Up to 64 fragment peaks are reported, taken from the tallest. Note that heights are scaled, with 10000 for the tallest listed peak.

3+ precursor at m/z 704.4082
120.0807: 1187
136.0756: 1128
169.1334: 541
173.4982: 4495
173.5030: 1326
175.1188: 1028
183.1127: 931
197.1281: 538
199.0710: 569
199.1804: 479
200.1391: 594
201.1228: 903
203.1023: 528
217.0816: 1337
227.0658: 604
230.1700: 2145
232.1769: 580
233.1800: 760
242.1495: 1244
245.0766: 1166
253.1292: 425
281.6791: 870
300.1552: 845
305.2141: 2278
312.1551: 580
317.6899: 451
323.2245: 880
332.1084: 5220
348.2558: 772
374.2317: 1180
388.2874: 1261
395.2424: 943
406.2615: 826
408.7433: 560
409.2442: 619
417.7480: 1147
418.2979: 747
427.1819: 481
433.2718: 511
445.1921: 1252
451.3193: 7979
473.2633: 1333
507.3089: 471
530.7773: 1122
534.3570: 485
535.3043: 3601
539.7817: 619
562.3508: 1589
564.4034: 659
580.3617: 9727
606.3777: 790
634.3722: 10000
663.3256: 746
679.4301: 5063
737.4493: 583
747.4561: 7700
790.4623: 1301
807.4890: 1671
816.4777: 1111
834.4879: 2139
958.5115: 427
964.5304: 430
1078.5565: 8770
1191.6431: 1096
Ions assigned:
mz,ion
451.3193,y1 +K[TMTpro]
580.3617,y2 +E
679.4301,y3 +V
807.4890,y4 +Q
406.2615,b1 +[TMTpro]-T
535.3043,b2 +E
634.3722,b3 +V
747.4561,b4 +L
834.4879,b5 +S
1078.5565,b7 +ED
1191.6431,b8 +L
562.3508,y2-H2O
281.6791,y2-H2O 2+
790.4623,y4-NH3
395.2424,y4-H2O 2+
816.4777,b5-H2O
507.3089,a2
606.3777,a3
183.1127,int(LS-H2O)
199.0710,int(SE-H2O)
201.1228,int(LS)
217.0816,int(SE)
227.0658,int(ED-H2O)
242.1495,int(LQ)
245.0766,int(ED)
332.1084,int(SED)
445.1921,int(LSED)
305.2141,tag ion
Rank 1: [TMTpro]-TEVLSEDLLQVEK[TMTpro]
Estimated probability: 0.99
Modifications: a TMTpro tag on the N-terminus and a TMTpro tag on K13
Chemical formula: C81[13C]14H161N17[15N]4O31
Monoisotopic mass: 2110.2018 Da
Explained intensity: 72%
Cleavages seen: 11 of 12
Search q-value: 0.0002
Species: Rattus norvegicus
Neutral mass: 2110.203 Da
Residues whose order the peaks leave open: E6-D7

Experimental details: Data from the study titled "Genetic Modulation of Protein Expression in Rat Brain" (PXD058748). Organism of origin: Rattus norvegicus. enzyme=trypsin. Which instrument and fragmentation? Orbitrap Fusion and HCD.